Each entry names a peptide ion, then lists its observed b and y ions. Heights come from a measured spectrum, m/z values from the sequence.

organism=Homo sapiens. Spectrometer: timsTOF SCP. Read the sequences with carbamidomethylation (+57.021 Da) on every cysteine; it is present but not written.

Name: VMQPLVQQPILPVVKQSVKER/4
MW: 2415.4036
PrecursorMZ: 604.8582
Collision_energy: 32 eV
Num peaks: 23
359.175 446 b(3)
432.257 351 y(3)
437.759 868 y(7)++
456.228 392 b(4)
487.293 839 y(8)++
531.325 280 y(4)
569.312 208 b(5)
585.354 999 y(10)++
618.357 244 y(5)
641.896 416 y(11)++
668.380 327 b(6)
746.416 392 y(6)
746.964 494 y(13)++
796.439 654 b(7)
810.993 369 y(14)++
874.510 244 y(7)
875.023 268 y(15)++
924.497 262 b(8)
973.579 161 y(8)
1021.550 149 b(9)
1029.625 274 y(18)++
1169.700 125 y(10)
1395.868 59 y(12)

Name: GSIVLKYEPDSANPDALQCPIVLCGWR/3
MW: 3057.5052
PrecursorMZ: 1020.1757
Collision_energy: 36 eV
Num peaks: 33
258.145 474 b(3)
357.213 652 b(4)
361.198 533 y(2)
418.220 390 y(3)
470.297 694 b(5)
500.773 610 y(8)++
578.250 703 y(4)
580.789 982 y(9)++
598.392 254 b(6)
630.827 643 b(12)++
644.818 669 y(10)++
687.849 999 b(13)++
691.334 390 y(5)
701.360 855 y(11)++
736.879 364 y(12)++
761.456 93 b(7)
790.403 745 y(6)
794.392 398 y(13)++
829.407 432 b(16)++
842.919 906 y(14)++
885.949 415 b(17)++
890.498 813 b(8)
899.940 423 y(15)++
903.487 161 y(7)
949.978 703 b(18)++
1000.540 500 y(8)
1029.994 542 b(19)++
1078.520 237 b(20)++
1102.578 398 b(10)
1160.570 76 y(9)
1260.647 500 b(12)
1288.629 262 y(10)
1374.690 76 b(13)

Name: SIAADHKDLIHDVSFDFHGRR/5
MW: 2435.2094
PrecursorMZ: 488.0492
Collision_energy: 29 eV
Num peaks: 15
336.688 999 y(5)++
362.193 427 b(7)++
388.242 126 y(3)
458.225 373 b(5)
467.736 340 y(7)++
511.252 519 y(8)++
525.300 480 y(4)
560.786 606 y(9)++
595.283 165 b(6)
618.299 456 y(10)++
672.369 218 y(5)
686.829 306 y(11)++
787.396 126 y(6)
857.426 233 y(14)++
921.474 228 y(15)++

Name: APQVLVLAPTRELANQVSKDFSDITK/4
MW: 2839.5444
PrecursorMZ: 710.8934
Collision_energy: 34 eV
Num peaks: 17
248.160 744 y(2)
297.156 721 b(3)
361.245 100 y(3)
396.224 999 b(4)
476.271 500 y(4)
477.251 721 y(8)++
509.308 577 b(5)
520.767 444 y(9)++
608.377 466 b(6)
694.917 810 b(13)++
710.372 799 y(6)
721.461 266 b(7)
783.412 444 y(14)++
792.498 500 b(8)
825.399 511 y(7)
953.494 555 y(8)
1040.526 211 y(9)

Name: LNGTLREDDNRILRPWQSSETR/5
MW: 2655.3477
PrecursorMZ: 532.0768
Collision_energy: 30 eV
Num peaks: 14
276.167 872 y(2)
386.203 908 b(4)
447.209 263 y(7)++
492.241 509 y(4)
499.287 300 b(5)
573.786 718 y(9)++
579.273 636 y(5)
630.328 999 y(10)++
642.818 990 b(11)++
686.870 381 y(11)++
707.332 381 y(6)
882.479 754 b(15)++
893.411 400 y(7)
990.464 536 y(8)

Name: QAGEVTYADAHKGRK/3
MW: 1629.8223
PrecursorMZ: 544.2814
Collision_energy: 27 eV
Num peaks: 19
313.198 726 y(5)++
348.717 763 y(6)++
360.235 481 y(3)
386.167 226 b(4)
441.749 669 y(8)++
488.330 424 y(4)
523.281 782 y(9)++
573.804 452 y(10)++
586.283 999 b(6)
623.339 858 y(11)++
625.389 358 y(5)
687.860 462 y(12)++
696.426 565 y(6)
716.371 519 y(13)++
751.889 763 y(14)++
811.453 462 y(7)
820.384 302 b(8)
882.490 386 y(8)
1045.554 85 y(9)

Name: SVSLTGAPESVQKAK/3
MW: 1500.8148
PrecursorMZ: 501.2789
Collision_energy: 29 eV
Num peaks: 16
218.150 685 y(2)
274.140 421 b(3)
346.245 429 y(3)
443.753 999 y(8)++
474.303 429 y(4)
479.272 487 y(9)++
507.783 652 y(10)++
558.306 966 y(11)++
573.372 570 y(5)
658.364 83 y(13)++
660.404 182 y(6)
789.446 471 y(7)
842.425 429 b(9)
886.499 388 y(8)
957.536 454 y(9)
1014.558 206 y(10)

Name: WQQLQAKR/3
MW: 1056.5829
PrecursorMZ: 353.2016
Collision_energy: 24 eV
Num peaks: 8
303.214 596 y(2)
308.200 759 y(5)++
315.145 874 b(2)
374.251 999 y(3)
443.204 643 b(3)
502.310 653 y(4)
615.394 788 y(5)
743.452 672 y(6)

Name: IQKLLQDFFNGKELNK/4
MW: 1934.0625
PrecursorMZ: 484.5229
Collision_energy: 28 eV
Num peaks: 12
261.156 999 y(2)
370.245 681 b(3)
374.240 494 y(3)
475.259 964 y(8)++
483.329 411 b(4)
503.282 694 y(4)
606.306 893 y(10)++
631.377 681 y(5)
670.336 999 y(11)++
688.399 658 y(6)
783.420 752 y(13)++
802.442 282 y(7)

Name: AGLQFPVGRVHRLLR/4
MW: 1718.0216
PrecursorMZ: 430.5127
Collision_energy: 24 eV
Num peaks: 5
401.287 172 y(3)
475.312 207 y(7)++
503.823 779 y(8)++
601.883 999 y(10)++
675.417 510 y(11)++

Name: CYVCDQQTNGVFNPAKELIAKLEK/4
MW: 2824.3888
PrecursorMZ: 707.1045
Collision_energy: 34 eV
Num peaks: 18
324.101 556 b(2)
389.239 269 y(3)
423.170 999 b(3)
517.334 462 y(4)
536.342 375 y(9)++
583.200 125 b(4)
588.372 518 y(5)
677.409 518 y(12)++
698.227 431 b(5)
701.456 175 y(6)
750.943 331 y(13)++
800.477 225 y(14)++
826.286 331 b(6)
828.988 393 y(15)++
886.009 325 y(16)++
936.533 250 y(17)++
943.582 187 y(8)
954.344 231 b(7)

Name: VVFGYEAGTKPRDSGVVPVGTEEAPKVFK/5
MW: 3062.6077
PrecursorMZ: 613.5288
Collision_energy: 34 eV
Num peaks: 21
294.181 72 y(2)
393.250 247 y(3)
403.234 277 b(4)
521.345 54 y(4)
524.787 999 y(9)++
553.298 337 y(10)++
602.832 283 y(11)++
618.397 409 y(5)
651.359 457 y(12)++
689.434 439 y(6)
700.893 512 y(13)++
710.865 126 b(13)++
750.427 235 y(14)++
766.377 289 b(7)
782.891 126 b(15)++
818.477 283 y(7)
822.454 355 y(16)++
823.398 361 b(8)
881.960 235 b(17)++
947.520 72 y(8)
1105.589 54 y(10)

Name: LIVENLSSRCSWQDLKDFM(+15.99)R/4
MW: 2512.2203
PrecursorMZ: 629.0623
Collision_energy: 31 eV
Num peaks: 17
227.175 515 b(2)
326.244 649 b(3)
356.676 124 y(5)++
413.218 762 y(6)++
469.223 855 y(3)
534.761 237 y(8)++
584.250 319 y(4)
630.324 896 b(11)++
671.316 587 y(10)++
712.345 783 y(5)
723.364 999 b(12)++
825.429 93 y(6)
872.898 546 y(13)++
916.414 319 y(14)++
940.456 360 y(7)
1068.514 350 y(8)
1094.499 443 y(17)++